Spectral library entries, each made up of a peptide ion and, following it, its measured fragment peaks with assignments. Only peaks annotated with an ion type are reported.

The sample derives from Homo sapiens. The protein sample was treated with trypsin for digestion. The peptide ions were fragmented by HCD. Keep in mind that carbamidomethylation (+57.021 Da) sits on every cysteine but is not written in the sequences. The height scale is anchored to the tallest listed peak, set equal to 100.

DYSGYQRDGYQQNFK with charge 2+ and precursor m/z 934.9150
120.081 12 "Imm-F",
129.102 23 "y1-H2O",
130.086 11 "y1-NH3",
136.076 12 "Imm-Y",
147.113 27 "y1",
251.102 34 "a2",
279.098 14 "b2",
294.181 49 "y2",
366.129 8 "b3",
391.197 13 "y3-NH3",
405.140 10 "b4-H2O",
408.224 38 "y3",
423.148 7 "b4",
518.276 7 "y4-H2O",
519.257 16 "y4-NH3",
536.283 18 "y4",
558.217 8 "a5",
586.213 6 "b5",
647.318 8 "y5-NH3",
664.342 8 "y5",
722.306 6 "b12-H2O++",
752.354 9 "y12++",
752.853 9 "y12++ isotope",
788.331 11 "b13++",
795.866 22 "y13++",
827.396 11 "y6",
853.355 10 "b7-NH3",
861.862 13 "b14++",
862.367 16 "b14++ isotope",
867.400 8 "y7-NH3",
868.886 8 "y14-NH3++",
870.373 36 "b7",
877.400 71 "y14++",
884.425 93 "y7",
925.909 20 "precursor-H2O++",
926.402 74 "precursor-NH3++",
985.401 100 "b8",
999.451 21 "y8",
1042.419 9 "b9",
1205.485 23 "b10",
1283.609 7 "y10",
1333.547 33 "b11",
1461.603 28 "b12",
1575.648 23 "b13",
1722.717 8 "b14",
1723.729 11 "b14 isotope"
ID confidence: 0.99

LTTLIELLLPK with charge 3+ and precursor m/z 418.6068
129.102 10 "y1-H2O",
130.086 4 "y1-NH3",
147.113 11 "y1",
183.148 2 "int. LP-CO",
185.092 3 "int. TT-H2O",
187.144 15 "a2",
197.128 10 "b2-H2O",
199.180 12 "int. LI-CO",
203.102 2 "int. TT",
211.144 3 "int. LP",
215.139 16 "b2",
226.154 16 "y2-H2O",
227.138 2 "y2-NH3",
227.176 11 "int. LI",
243.133 10 "int. IE",
244.165 100 "y2",
292.212 2 "y5++",
298.176 42 "b3-H2O",
310.212 4 "int. TLI-H2O",
316.186 13 "b3",
328.222 3 "int. TLI",
338.207 4 "int. LIE-H2O",
339.240 2 "y3-H2O",
356.217 12 "int. LIE",
357.250 27 "y3",
401.275 10 "a4",
411.260 20 "b4-H2O",
429.270 13 "b4",
457.266 2 "int. TLIE",
469.302 4 "int. LIEL",
470.334 21 "y4",
514.360 2 "a5",
524.344 5 "b5-H2O",
542.355 4 "b5",
583.418 18 "y5",
653.385 5 "b6-H2O",
671.395 4 "b6",
694.448 7 "y6-H2O",
712.458 13 "y6",
825.545 4 "y7",
1253.803 6 "precursor"
ID confidence: 0.99

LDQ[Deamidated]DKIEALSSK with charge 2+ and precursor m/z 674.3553
129.103 75 "y1-H2O",
130.087 21 "y1-NH3",
147.113 31 "y1",
201.124 26 "a2",
216.135 20 "y2-H2O",
217.083 7 "int. DQ[Deamidated]-CO",
229.119 56 "b2",
234.146 40 "y2",
243.134 7 "int. IE",
244.130 14 "int. DK",
245.078 25 "int. DQ[Deamidated]",
303.168 10 "y3-H2O",
314.172 15 "int. IEA",
321.178 79 "y3",
358.163 11 "b3",
360.106 16 "int. DQ[Deamidated]D",
373.173 5 "int. Q[Deamidated]DK",
434.264 22 "y4",
438.266 5 "y8++",
455.178 6 "b4-H2O",
473.190 21 "b4",
486.258 8 "int. Q[Deamidated]DKI",
487.289 7 "y5-H2O",
495.780 7 "y9++",
505.300 54 "y5",
551.295 22 "y10-H2O++",
583.272 10 "b5-H2O",
601.288 13 "b5",
616.333 21 "y6-H2O",
617.814 14 "y11++",
634.343 85 "y6",
665.351 7 "precursor-H2O++",
696.357 21 "b6-H2O",
714.371 19 "b6",
729.418 12 "y7-H2O",
747.428 100 "y7",
843.419 7 "b7",
875.523 31 "y8",
914.452 13 "b8",
972.534 5 "y9-H2O",
990.551 28 "y9",
1027.534 7 "b9",
1101.587 5 "y10-H2O",
1119.597 16 "y10",
1234.621 5 "y11"
ID confidence: 0.99